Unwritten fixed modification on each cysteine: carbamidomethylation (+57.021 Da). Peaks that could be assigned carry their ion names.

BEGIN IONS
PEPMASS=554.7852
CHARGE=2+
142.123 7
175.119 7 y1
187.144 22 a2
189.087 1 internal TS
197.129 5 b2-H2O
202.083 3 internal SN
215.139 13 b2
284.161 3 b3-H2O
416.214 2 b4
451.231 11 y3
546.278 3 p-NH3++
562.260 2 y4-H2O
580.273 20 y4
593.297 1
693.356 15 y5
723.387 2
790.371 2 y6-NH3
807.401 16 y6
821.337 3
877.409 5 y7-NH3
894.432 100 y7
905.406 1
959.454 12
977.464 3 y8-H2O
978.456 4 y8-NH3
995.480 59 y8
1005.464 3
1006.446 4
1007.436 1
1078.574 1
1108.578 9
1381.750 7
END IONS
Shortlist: {"ITSNLEFER": "99%"}
Modifications: none; Formula: C48H77N13O17; Matched intensity: 85%; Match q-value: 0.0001; Protein match: Structural maintenance of chromosomes protein (LOC113502179, A0A7E5WFC3); Position in protein: 834-842; Organism: Trichoplusia ni; Precursor neutral mass: 1107.556 Da

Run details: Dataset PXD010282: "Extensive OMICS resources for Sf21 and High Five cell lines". Species listed for the study: Spodoptera frugiperda and Trichoplusia ni. enzyme=trypsin. Multiply charged fragments may be listed at their singly charged m/z, since the data were charge-deconvoluted.